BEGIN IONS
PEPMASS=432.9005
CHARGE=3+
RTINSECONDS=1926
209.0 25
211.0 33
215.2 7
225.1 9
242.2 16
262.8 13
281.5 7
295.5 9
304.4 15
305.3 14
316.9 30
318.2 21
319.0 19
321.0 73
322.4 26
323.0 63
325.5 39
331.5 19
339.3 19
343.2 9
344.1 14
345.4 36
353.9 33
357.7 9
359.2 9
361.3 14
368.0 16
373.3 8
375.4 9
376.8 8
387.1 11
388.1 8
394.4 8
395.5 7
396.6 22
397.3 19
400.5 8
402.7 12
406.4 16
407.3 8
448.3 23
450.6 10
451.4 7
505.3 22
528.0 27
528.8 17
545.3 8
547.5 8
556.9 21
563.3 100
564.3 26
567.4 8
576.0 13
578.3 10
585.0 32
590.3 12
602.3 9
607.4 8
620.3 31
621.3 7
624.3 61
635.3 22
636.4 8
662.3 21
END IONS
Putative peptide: ALH[Carbamidomethyl]QQVDSLTK 35%; else [Carbamidomethyl]-ALHQQVDSLTK 25%
Precursor neutral mass: 1295.680 Da
Fragment annotation (top candidate):
ion	m/z
b5++	318.2
y3+	361.3
b6++	368.0
y4+	448.3
y5-H2O+	545.3
y9++	556.9
y5+	563.3
y5+ isotope	564.3
b10++	576.0
b5+	635.3
b5+ isotope	636.4
y6+	662.3

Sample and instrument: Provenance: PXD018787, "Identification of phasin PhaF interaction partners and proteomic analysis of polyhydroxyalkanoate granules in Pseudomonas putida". The sample was obtained from Pseudomonas putida KT2440. Experimental condition: strain: KT2440; material: soluble cell lysate, Ni-Sepharose eluate; treatment: His6-PhaF bait pull-down; medium: M63 nitrogen-limited minimal medium with 15 mM sodium octanoate; time: 24 hours; extract: Ni-Sepharose affinity elution. The digest was prepared with trypsin. The instrument in this experiment was LTQ Orbitrap Velos; ions were fragmented by CID. Low-resolution MS/MS; allow 0.5 m/z on fragment masses.